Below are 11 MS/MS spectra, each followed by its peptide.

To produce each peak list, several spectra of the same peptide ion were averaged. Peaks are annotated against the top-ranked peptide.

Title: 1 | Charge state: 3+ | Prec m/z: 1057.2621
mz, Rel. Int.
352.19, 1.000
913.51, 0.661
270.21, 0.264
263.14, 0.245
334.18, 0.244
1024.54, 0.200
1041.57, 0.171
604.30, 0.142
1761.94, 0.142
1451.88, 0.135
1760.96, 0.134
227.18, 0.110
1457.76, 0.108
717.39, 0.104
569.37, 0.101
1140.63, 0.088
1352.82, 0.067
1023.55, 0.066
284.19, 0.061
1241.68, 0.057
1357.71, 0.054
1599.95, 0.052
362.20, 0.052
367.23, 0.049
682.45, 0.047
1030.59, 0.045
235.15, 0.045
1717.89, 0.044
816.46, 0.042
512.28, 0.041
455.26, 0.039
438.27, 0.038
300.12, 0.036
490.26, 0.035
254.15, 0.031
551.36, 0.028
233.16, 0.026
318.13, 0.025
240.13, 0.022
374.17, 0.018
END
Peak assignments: 362.20 y4, 490.26 y5 +Q, 604.30 y6 +N, 717.39 y7 +I, 816.46 y8 +V, 913.51 y9 +P, 1041.57 y10 +Q, 1140.63 y11 +V, 1241.68 y12 +T, 1457.76 y14 +TD, 1717.89 y16 +FI, 227.18 b2 +IL, 569.37 b6, 682.45 b7 +I, 1599.95 b15, 1023.55 y10-18, 1024.54 y10-17, 512.28 y10-18^2+, 551.36 b6-18, 300.12 internal TDT-18, 318.13 internal TDT, 438.27 internal QPVI, 455.26 internal VINQ
Putative peptide: ILLSAAITVN(+0.98)DKLVFITDTVQPVINQGGTK 99%
Chemical formula: C143H241N35O45; Source protein: Uncharacterized lipoprotein YbaY (ybaY, P77717)

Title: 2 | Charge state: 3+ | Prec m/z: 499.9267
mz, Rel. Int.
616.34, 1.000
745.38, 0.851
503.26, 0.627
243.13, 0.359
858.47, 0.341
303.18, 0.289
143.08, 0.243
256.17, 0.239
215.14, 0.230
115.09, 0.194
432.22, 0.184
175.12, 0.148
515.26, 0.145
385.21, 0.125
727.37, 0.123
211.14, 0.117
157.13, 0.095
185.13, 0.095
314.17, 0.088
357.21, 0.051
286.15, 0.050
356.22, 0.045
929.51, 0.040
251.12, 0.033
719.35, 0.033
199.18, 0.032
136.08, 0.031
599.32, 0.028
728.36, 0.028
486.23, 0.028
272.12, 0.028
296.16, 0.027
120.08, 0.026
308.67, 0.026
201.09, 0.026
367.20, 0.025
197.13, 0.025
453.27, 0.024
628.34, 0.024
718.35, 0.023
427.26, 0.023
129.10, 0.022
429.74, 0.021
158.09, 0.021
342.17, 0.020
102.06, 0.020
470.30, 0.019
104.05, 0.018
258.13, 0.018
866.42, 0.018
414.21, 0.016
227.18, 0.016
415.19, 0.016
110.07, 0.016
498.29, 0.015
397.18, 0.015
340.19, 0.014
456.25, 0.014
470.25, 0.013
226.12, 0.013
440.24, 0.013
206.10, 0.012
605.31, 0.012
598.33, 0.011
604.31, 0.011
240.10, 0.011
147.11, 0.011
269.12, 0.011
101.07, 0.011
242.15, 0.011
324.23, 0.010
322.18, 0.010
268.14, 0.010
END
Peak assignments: 175.12 y1 +R, 515.26 y4 +PQD, 258.13 y4^2+, 227.18 b2 +IL, 158.09 y1-17, 199.18 a2, 101.07 imm(Q)
Putative peptide: ILDATNNQLPQDR 85% or something else 15%
Chemical formula: C62H104N20O23; Source protein: Chaperone protein FimC (fimC, P31697)

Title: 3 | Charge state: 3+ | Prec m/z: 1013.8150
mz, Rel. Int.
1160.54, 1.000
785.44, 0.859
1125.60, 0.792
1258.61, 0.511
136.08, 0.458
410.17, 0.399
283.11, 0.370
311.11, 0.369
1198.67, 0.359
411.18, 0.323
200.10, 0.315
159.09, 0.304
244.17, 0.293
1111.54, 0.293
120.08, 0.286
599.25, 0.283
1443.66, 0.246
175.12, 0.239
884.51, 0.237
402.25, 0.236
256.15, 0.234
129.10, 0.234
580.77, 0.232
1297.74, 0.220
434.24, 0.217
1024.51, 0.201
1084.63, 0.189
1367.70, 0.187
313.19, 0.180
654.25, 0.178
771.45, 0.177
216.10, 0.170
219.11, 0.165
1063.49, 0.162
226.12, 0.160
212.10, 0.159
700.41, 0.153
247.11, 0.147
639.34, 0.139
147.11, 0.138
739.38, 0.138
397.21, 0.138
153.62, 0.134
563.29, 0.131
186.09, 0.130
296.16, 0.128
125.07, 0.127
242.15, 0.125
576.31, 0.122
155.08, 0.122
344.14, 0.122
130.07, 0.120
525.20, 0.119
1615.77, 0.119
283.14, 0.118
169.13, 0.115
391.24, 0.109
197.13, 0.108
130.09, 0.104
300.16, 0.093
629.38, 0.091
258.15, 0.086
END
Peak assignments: 175.12 y1 +R, 434.24 y4 +TAS, 563.29 y5 +E, 1063.49 y9, 1160.54 y10 +P, 580.77 y10^2+, 1443.66 y12 +PW, 258.15 b2 +KE, 283.14 internal PGQ, 136.08 imm(Y), 159.09 imm(W)
Putative peptide: KELTVIGSWMNYSSPWPGQEWETASR 90%
Chemical formula: C137H199N35O42S; Source protein: Galactitol 1-phosphate 5-dehydrogenase (gatD, P0A9S3)

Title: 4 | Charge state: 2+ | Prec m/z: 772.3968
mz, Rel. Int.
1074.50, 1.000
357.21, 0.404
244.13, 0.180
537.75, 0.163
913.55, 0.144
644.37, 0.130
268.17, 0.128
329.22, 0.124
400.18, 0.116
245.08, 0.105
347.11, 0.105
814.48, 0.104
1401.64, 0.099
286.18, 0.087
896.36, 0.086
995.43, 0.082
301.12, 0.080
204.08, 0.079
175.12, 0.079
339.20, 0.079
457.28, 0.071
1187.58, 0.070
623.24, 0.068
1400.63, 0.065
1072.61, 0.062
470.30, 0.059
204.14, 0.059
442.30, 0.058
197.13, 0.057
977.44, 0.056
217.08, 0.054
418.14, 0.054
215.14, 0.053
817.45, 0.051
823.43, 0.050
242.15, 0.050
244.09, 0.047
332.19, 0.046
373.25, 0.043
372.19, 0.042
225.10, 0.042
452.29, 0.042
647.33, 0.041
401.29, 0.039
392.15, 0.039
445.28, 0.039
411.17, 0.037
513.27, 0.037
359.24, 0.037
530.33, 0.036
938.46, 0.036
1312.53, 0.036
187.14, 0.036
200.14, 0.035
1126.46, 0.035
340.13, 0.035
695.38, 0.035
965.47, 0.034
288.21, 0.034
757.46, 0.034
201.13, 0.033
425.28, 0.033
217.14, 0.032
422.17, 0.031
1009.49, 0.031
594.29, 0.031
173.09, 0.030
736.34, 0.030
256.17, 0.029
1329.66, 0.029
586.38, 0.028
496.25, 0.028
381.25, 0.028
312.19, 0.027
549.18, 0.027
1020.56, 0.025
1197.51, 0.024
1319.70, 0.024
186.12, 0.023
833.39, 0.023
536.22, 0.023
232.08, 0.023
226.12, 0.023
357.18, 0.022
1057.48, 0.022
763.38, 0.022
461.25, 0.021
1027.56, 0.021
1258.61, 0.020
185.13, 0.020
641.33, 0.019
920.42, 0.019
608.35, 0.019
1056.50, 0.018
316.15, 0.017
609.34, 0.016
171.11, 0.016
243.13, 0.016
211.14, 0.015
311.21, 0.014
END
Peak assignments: 175.12 y1 +R, 461.25 y4 +GTQ, 647.33 y5 +W, 833.39 y7 +GE, 920.42 y8 +S, 977.44 y9 +G, 1074.50 y10 +P, 537.75 y10^2+, 1187.58 y11 +L, 594.29 y11^2+, 1258.61 y12 +A, 1329.66 y13 +A, 215.14 b2 +IT, 286.18 b3 +A, 357.21 b4 +A, 470.30 b5 +L, 1056.50 y10-18, 1057.48 y10-17, 197.13 b2-18, 268.17 b3-18, 339.20 b4-18, 452.29 b5-18, 187.14 a2, 329.22 a4, 442.30 a5, 763.38 p-18^2+, 173.09 internal TA, 185.13 internal AL, 211.14 internal LP, 226.12 internal TAA-18, 244.13 internal TAA, 256.17 internal AAL
Putative peptide: ITAALPGSGEWGTQR 99%
Chemical formula: C67H106N20O22; Source protein: tRNA pseudouridine synthase D (truD, Q57261)

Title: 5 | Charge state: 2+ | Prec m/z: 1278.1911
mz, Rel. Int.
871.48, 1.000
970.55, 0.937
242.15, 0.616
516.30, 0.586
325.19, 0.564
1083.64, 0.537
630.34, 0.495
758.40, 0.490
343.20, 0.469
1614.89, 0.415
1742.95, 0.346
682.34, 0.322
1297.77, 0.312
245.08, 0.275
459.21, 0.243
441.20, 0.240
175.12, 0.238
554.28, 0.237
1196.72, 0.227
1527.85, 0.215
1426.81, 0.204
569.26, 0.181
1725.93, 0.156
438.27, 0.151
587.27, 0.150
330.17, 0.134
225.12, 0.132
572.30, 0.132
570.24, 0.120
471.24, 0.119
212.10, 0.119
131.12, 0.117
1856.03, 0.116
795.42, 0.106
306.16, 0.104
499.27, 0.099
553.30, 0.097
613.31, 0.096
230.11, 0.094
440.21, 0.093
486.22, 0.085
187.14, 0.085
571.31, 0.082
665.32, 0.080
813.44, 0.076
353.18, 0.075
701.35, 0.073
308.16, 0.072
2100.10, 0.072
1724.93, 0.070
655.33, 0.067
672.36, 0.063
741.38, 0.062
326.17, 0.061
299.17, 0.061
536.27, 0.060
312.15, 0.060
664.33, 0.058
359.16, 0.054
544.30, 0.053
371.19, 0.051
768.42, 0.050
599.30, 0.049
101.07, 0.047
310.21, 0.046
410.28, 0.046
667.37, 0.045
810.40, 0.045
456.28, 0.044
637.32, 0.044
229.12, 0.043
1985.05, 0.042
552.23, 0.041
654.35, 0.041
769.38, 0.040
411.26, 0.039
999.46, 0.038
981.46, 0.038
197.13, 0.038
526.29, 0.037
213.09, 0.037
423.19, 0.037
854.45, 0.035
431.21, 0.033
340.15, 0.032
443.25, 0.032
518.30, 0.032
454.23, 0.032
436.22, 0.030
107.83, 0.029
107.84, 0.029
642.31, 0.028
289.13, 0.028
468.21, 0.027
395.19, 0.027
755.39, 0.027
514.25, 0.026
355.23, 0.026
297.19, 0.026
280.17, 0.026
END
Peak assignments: 175.12 y1 +R, 306.16 y2 +M, 516.30 y4 +PI, 630.34 y5 +N, 758.40 y6 +Q, 871.48 y7 +L, 970.55 y8 +V, 1083.64 y9 +I, 1196.72 y10 +L, 1297.77 y11 +T, 1426.81 y12 +E, 1527.85 y13 +T, 1614.89 y14 +S, 1742.95 y15 +Q, 1856.03 y16 +I, 2100.10 y18 +DE, 242.15 b2 +IQ, 343.20 b3 +T, 456.28 b4 +I, 571.31 b5 +D, 813.44 b7 +EI, 289.13 y2-17, 499.27 y4-17, 613.31 y5-17, 741.38 y6-17, 854.45 y7-17, 1724.93 y15-18, 1725.93 y15-17, 225.12 b2-17, 325.19 b3-18, 326.17 b3-17, 438.27 b4-18, 553.30 b5-18, 554.28 b5-17, 682.34 b6-18, 795.42 b7-18, 212.10 internal NP, 229.12 internal ID, 230.11 internal QT, 245.08 internal DE, 312.15 internal TID-18, 330.17 internal TID, 353.18 internal EIQ-18, 371.19 internal EIQ, 459.21 internal TIDE, 471.24 internal IDEI, 486.22 internal DEIQ, 101.07 imm(Q)
Putative peptide: IQTIDEIQSTETLIVLQNPIMR 99%
Chemical formula: C111H191N29O37S; Source protein: Regulatory protein AsnC (asnC, P0ACI6)

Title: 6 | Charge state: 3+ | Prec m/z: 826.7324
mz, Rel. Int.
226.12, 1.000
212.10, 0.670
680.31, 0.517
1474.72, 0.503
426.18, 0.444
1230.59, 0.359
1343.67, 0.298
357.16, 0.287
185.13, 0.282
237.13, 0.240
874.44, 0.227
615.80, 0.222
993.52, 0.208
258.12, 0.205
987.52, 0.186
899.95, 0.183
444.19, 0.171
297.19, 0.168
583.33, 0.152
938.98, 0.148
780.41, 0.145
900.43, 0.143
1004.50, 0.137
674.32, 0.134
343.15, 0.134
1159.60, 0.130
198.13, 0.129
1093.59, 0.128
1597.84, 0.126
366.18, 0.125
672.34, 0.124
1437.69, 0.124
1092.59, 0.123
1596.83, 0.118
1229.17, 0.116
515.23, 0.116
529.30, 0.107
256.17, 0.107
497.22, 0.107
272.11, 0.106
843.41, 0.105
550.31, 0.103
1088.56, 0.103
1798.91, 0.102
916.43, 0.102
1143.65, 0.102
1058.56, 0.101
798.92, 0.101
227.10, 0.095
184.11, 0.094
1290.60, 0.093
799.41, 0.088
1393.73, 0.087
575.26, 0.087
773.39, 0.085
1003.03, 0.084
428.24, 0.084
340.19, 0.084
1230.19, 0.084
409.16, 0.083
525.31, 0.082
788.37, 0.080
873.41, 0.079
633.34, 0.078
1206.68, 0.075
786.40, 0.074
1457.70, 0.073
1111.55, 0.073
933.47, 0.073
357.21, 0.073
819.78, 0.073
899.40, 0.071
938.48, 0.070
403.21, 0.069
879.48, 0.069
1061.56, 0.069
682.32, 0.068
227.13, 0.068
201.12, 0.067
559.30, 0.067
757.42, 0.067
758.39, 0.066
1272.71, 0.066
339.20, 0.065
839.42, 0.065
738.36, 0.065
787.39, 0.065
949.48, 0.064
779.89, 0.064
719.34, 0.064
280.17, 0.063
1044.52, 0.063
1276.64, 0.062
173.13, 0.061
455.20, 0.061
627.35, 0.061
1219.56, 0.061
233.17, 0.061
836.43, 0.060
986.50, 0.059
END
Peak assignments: 237.13 y2 +AF, 455.20 y4 +MS, 680.31 y6 +PQ, 1004.50 y9 +PNI, 938.48 y17^2+, 185.13 b2 +IA, 256.17 b3 +A, 357.21 b4 +T, 788.37 b8, 916.43 b9 +Q, 1044.52 b10 +K, 1230.59 b12 +GE, 615.80 b12^2+, 1343.67 b13 +I, 672.34 b13^2+, 1474.72 b14 +M, 843.41 b16^2+ +PN, 1798.91 b17 +I, 899.95 b17^2+, 339.20 b4-18, 899.40 b9-17, 1457.70 b14-17, 343.15 internal MPN, 357.16 internal PQM, 444.19 internal PQMS, 515.23 internal PQMSA, 550.31 internal PNIPQ, 938.98 y17^2+ M+1
Putative peptide: IAATMDNAQKGEIMPNIPQMSAF 99%
Chemical formula: C106H172N28O34S3

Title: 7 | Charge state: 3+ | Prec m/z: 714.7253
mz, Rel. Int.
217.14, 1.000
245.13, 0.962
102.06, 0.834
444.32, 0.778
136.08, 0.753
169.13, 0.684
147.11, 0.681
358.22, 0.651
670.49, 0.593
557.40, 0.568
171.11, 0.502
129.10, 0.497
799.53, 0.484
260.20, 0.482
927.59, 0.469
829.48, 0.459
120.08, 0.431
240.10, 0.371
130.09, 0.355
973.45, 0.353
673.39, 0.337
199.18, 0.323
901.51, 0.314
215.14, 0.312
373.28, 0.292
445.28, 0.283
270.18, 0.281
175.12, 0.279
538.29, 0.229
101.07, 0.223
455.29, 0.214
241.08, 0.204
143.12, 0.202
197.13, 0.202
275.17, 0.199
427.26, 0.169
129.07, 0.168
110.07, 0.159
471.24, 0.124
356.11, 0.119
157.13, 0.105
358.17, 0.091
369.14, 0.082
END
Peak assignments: 147.11 y1 +K, 260.20 y2 +I, 373.28 y3 +L, 444.32 y4 +A, 557.40 y5 +I, 670.49 y6 +I, 799.53 y7 +E, 927.59 y8 +Q, 245.13 b2 +IM, 358.22 b3 +L, 973.45 b8, 129.10 y1-18, 130.09 y1-17, 455.29 y8-18^2+, 217.14 a2, 358.17 internal LED, 427.26 internal EIIA, 471.24 internal LLED, 101.07 imm(Q), 102.06 imm(E)
Putative peptide: IMLLEDEELEQEIIALIK 99%
Chemical formula: C96H164N20O32S; Source protein: Phosphoenolpyruvate-protein phosphotransferase (ptsI, P08839)

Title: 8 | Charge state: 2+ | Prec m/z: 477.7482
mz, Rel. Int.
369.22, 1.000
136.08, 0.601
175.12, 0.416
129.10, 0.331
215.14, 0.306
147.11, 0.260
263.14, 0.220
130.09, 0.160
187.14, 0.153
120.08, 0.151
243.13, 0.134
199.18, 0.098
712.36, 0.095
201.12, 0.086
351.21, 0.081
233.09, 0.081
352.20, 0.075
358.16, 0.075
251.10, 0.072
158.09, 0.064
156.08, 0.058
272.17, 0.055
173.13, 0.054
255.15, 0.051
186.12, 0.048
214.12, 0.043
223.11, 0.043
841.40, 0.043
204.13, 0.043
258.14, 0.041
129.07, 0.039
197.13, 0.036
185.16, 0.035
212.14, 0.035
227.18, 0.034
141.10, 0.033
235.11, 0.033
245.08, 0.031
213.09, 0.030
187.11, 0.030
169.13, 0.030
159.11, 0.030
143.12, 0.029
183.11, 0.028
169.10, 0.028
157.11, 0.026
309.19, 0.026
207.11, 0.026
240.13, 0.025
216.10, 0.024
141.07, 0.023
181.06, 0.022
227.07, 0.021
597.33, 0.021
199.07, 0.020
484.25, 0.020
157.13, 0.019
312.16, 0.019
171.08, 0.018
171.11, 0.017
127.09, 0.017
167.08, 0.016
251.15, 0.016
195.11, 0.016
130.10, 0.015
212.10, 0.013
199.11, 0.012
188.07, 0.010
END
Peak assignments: 175.12 y1 +R, 272.17 y2 +P, 369.22 y3 +P, 484.25 y4 +D, 597.33 y5 +I, 712.36 y6 +D, 841.40 y7 +E, 243.13 b2 +IE, 358.16 b3 +D, 157.11 y1-18, 158.09 y1-17, 255.15 y2-17, 351.21 y3-18, 352.20 y3-17, 215.14 a2, 195.11 internal PP, 213.09 internal DP, 227.07 internal ED-18, 245.08 internal ED
Putative peptide: IEDIDPPR 99%
Chemical formula: C41H67N11O15; Source protein: Glutamyl-Q tRNA(Asp) synthetase (gluQ, P27305)

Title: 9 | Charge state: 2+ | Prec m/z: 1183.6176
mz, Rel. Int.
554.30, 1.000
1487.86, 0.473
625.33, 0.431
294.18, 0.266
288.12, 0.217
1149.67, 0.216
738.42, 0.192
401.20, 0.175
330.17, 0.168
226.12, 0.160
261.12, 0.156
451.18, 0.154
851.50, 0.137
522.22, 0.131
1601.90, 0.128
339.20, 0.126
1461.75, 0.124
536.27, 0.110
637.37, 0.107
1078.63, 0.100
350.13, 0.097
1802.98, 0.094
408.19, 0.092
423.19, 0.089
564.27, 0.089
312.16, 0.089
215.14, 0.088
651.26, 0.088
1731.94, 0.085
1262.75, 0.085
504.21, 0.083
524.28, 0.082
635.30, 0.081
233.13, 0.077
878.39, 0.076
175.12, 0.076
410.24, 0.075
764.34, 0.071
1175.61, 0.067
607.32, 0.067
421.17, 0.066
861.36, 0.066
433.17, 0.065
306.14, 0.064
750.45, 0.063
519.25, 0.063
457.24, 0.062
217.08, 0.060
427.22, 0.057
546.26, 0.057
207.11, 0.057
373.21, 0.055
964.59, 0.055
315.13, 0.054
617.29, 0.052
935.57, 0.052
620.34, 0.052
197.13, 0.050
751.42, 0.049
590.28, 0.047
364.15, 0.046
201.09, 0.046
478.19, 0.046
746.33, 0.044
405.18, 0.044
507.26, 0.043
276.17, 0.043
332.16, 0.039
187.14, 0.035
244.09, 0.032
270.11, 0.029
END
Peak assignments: 294.18 y2 +FK, 457.24 y3 +Y, 554.30 y4 +P, 625.33 y5 +A, 738.42 y6 +L, 851.50 y7 +L, 964.59 y8 +L, 1078.63 y9 +N, 1149.67 y10 +A, 1262.75 y11 +I, 1487.86 y13 +PQ, 1731.94 y15 +EN(+0.98), 1802.98 y16 +A, 215.14 b2 +IT, 330.17 b3 +D, 401.20 b4 +A, 564.27 b5 +Y, 635.30 b6 +A, 764.34 b7 +E, 276.17 y2-18, 197.13 b2-18, 312.16 b3-18, 546.26 b5-18, 617.29 b6-18, 746.33 b7-18, 861.36 b8-18, 187.14 a2, 373.21 a4, 536.27 a5, 201.09 internal AE, 217.08 internal TD, 226.12 internal PQ, 233.13 internal PY-28, 261.12 internal PY, 270.11 internal TDA-18, 288.12 internal TDA, 306.14 internal AYA, 332.16 internal APY, 339.20 internal PQI, 350.13 internal DAY, 364.15 internal YAE, 408.19 internal PYF, 410.24 internal PQIA, 421.17 internal DAYA, 451.18 internal TDAY, 524.28 internal PQIAN, 637.37 internal PQIANL
Putative peptide: ITDAYAEN(+0.98)PQIANLLLAPYFK 99%
Chemical formula: C111H168N24O33; Source protein: 6-phosphogluconate dehydrogenase, decarboxylating (gnd, P00350)

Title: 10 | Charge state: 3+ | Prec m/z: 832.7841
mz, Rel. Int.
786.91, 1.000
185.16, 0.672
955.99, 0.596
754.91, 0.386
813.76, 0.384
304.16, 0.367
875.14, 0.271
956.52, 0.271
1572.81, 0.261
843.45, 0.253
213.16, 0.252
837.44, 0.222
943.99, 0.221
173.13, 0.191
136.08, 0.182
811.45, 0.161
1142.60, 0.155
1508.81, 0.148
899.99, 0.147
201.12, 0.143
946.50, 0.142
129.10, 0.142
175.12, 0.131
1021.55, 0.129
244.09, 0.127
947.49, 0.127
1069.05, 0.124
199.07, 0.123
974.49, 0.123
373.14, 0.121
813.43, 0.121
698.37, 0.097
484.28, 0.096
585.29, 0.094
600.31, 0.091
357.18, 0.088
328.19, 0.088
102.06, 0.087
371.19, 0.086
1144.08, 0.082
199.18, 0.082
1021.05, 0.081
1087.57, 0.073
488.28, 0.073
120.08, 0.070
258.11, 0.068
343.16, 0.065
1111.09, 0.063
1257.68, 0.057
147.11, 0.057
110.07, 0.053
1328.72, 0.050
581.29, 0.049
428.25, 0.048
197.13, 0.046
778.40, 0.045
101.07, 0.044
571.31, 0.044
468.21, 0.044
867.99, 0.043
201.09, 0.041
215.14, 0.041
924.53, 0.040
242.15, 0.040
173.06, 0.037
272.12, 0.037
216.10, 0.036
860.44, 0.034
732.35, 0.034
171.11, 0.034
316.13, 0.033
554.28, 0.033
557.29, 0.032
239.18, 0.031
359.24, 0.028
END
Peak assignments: 175.12 y1 +R, 359.24 y3 +LA, 488.28 y4 +E, 732.35 y6 +ED, 860.44 y7 +K, 974.49 y8 +N, 1087.57 y9 +I, 1257.68 y11 +GL, 1328.72 y12 +A, 1572.81 y14 +PM(+15.99), 786.91 y14^2+, 843.45 y15^2+ +I, 899.99 y16^2+ +L, 1021.05 y18^2+ +EL, 1142.60 y21^2+ +DGA, 213.16 b2 +IV, 328.19 b3 +D, 585.29 b6 +GAE, 698.37 b7 +L, 811.45 b8 +L, 924.53 b9 +I, 1508.81 y14-64, 754.91 y14-64^2+, 778.40 y14-17^2+, 867.99 y16-64^2+, 185.16 a2, 557.29 a6, 171.11 internal GL, 173.06 internal DG, 201.09 internal AE, 242.15 internal AGL, 244.09 internal DGA, 258.11 internal GAE, 272.12 internal VDG, 316.13 internal PM(+15.99)A, 343.16 internal VDGA, 371.19 internal GAEL, 373.14 internal DGAE, 102.06 imm(E), 1021.55 y18^2+ M+1
Putative peptide: IVDGAELLIPM(+15.99)AGLINKEDELAR 99%
Chemical formula: C109H186N28O36S

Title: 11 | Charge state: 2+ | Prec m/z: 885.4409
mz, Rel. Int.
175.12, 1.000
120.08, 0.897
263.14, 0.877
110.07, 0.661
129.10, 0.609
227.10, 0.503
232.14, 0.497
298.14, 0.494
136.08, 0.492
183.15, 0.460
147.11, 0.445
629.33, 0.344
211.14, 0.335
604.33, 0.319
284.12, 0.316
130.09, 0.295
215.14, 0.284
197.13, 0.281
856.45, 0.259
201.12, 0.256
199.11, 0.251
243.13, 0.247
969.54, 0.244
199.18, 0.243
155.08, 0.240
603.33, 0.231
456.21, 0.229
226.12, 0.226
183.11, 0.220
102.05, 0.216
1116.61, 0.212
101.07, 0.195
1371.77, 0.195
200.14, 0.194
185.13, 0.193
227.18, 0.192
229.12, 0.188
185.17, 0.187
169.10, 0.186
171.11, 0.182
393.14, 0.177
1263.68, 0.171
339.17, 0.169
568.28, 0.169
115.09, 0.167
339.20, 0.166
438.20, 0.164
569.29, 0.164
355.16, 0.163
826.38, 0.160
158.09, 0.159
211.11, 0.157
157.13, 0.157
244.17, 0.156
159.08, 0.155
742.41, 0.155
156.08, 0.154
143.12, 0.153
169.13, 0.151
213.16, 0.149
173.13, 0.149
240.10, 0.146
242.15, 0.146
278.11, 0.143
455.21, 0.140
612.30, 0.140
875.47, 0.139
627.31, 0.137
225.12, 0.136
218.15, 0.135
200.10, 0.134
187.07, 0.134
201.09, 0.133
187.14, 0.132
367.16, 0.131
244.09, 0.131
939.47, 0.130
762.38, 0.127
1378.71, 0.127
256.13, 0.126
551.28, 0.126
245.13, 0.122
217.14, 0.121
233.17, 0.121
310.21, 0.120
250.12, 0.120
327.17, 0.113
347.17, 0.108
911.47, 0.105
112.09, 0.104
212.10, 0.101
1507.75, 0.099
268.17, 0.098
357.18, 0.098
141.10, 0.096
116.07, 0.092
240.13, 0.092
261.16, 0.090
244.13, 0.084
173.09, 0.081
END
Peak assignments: 175.12 y1 +R, 629.33 y5, 742.41 y6 +L, 856.45 y7 +N, 969.54 y8 +L, 1116.61 y9 +F, 1263.68 y10 +F, 1378.71 y11 +D, 229.12 b2 +IN(+0.98), 158.09 y1-17, 612.30 y5-17, 762.38 y12-18^2+, 211.11 b2-18, 201.12 a2, 455.21 internal PEID, 102.05 imm(E), 112.09 imm(R-17), 120.08 imm(F), 136.08 imm(Y)
Putative peptide: IN(+0.98)YDFFLNLPEIDR 99%
Chemical formula: C83H120N18O25; Source protein: Probable pyruvate-flavodoxin oxidoreductase (ydbK, P52647)

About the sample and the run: The sample was prepared from Escherichia coli. The technique used to fragment the peptides was HCD.